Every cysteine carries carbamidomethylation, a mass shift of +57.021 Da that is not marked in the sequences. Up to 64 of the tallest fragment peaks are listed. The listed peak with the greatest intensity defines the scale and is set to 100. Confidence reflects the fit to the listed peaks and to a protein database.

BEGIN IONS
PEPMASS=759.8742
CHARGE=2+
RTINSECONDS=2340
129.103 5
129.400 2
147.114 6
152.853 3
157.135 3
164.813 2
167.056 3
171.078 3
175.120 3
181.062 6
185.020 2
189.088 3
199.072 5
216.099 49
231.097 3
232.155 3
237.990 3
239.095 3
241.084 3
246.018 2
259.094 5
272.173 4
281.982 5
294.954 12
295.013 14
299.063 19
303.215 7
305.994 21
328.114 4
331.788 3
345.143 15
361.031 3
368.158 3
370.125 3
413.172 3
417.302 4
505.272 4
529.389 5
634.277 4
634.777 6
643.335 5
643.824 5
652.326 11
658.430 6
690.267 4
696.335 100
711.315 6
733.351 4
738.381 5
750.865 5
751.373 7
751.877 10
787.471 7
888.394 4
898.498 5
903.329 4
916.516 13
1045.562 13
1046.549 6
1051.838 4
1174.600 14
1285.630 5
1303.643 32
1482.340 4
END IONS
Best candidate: SQEEEEEELLRK - near certain, 99%
PTMs: none
Molecular formula: C62H103N17O27
Precursor error: +8.5 ppm
Intensity explained: 42%
Bond coverage: 9 of 11
Protein's organism: Homo sapiens
Observed mass: 1517.734 Da
What each peak is:
147.114	y1
303.215	y2
529.389	y4
658.430	y5
787.471	y6
916.516	y7
1045.562	y8
1174.600	y9
1303.643	y10
652.326	y10^2
216.099	b2
345.143	b3
129.103	y1-H2O
898.498	y7-H2O
1285.630	y10-H2O
199.072	b2-NH3
328.114	b3-NH3
750.865	precursor-H2O^2
751.373	precursor-H2O^2 13C
751.877	precursor-H2O^2 13C2

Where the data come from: The biological source of the sample is Homo sapiens. For these spectra the fragmentation method was HCD.